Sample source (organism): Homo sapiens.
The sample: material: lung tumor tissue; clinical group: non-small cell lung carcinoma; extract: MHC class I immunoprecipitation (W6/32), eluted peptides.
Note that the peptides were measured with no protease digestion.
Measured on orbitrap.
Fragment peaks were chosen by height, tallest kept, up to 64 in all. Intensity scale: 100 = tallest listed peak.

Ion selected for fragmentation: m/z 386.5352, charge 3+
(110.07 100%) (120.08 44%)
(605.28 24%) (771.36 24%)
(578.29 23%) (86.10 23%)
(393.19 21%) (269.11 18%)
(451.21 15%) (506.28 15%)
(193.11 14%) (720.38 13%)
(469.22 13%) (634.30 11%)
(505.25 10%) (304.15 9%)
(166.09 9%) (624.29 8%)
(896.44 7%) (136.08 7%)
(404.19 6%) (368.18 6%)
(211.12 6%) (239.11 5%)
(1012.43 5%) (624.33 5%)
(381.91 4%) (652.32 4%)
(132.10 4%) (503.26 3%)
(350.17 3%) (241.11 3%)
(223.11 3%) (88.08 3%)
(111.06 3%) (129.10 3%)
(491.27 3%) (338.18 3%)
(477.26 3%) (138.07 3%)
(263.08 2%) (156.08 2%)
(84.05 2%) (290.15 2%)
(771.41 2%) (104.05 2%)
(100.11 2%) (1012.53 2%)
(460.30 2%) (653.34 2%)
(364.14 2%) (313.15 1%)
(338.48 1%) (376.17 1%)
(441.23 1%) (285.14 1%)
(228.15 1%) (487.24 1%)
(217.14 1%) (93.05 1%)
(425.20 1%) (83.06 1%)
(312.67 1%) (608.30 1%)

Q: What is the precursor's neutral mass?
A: Neutral mass = 3 × (m/z − 1.00728) = 1156.584 Da.

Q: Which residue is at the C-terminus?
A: M, methionine.

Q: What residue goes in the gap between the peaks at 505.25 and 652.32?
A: Here the gap is 147.07, a match for phenylalanine (F) with its residue mass of 147.07.

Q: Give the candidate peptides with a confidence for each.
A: ARYNFIRSM 99%

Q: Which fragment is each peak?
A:
imm F: 120.08
imm L/I: 86.10
y3: 393.19
y4: 506.28
b4: 505.25
imm Y: 136.08
b2-NH3: 211.12
a5: 624.33
b5: 652.32
a4: 477.26
imm M: 104.05
y5: 653.34
y3-NH3: 376.17
b2: 228.15

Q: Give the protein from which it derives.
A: Putative phosphatidylinositol 4-kinase alpha-like protein P2 (PI4KAP2, A4QPH2), residues 422 to 430 (other genes whose proteins hold it: 1).